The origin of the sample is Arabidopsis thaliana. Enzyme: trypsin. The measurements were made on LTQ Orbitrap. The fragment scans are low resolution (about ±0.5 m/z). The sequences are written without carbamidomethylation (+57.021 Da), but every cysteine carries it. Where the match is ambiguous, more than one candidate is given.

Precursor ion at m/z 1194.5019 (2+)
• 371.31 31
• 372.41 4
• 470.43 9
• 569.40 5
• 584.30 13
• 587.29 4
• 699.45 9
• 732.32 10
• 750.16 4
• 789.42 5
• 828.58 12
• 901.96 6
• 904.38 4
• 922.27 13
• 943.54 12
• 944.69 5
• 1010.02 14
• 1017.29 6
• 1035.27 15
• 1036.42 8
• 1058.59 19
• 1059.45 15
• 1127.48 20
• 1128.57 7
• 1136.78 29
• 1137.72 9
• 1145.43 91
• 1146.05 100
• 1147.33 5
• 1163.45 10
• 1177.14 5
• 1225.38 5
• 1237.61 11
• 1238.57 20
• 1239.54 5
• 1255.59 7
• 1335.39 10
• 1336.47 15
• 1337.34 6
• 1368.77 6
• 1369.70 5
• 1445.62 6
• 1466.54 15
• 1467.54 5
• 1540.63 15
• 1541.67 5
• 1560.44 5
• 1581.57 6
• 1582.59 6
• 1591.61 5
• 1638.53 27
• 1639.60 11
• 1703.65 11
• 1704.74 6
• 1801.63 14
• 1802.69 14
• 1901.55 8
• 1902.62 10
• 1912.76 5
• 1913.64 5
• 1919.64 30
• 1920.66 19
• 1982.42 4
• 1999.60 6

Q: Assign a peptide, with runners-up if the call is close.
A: TGIWEYGDIQS[Phospho]DDEDNVPVR
Confidence in the match: almost certain
Not ruled out: none found

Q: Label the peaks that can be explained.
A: 371.31 y3; 372.41 y3 13C; 470.43 y4; 569.40 b5-H2O; 584.30 y5; 587.29 b5; 699.45 y6; 732.32 b6-H2O; 750.16 b6; 789.42 b7-H2O; 828.58 y7; 904.38 b8-H2O; 922.27 b8; 943.54 y8; 944.69 y8 13C; 1010.02 y17-H3PO4(2+); 1017.29 b9-H2O; 1035.27 b9; 1036.42 b9 13C; 1058.59 y9; 1059.45 y9 13C; 1127.48 y10-H3PO4; 1128.57 y10-H3PO4 13C; 1145.43 precursor-H3PO4(2+); 1163.45 b10; 1225.38 y10; 1255.59 y11-H3PO4; 1335.39 y11-H2O; 1336.47 y11-NH3; 1337.34 y11-NH3 13C; 1368.77 y12-H3PO4; 1369.70 y12-H3PO4 13C; 1445.62 b12; 1466.54 y12; 1467.54 y12 13C; 1540.63 y14-H3PO4; 1541.67 y14-H3PO4 13C; 1560.44 b13; 1581.57 y13; 1582.59 y13 13C; 1591.61 b14-H3PO4; 1638.53 y14; 1639.60 y14 13C; 1703.65 y15-H3PO4; 1704.74 y15-H3PO4 13C; 1801.63 y15; 1802.69 y15 13C; 1901.55 b16-NH3; 1902.62 b16-NH3 13C; 1912.76 y16-H2O; 1919.64 b17-H3PO4; 1920.66 b17-H3PO4 13C; 1999.60 b17-H2O

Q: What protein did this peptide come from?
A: Ribonuclease TUDOR 2 (TSN2, Q9FLT0), residues 961 to 980; number of other genes with the same peptide: 1.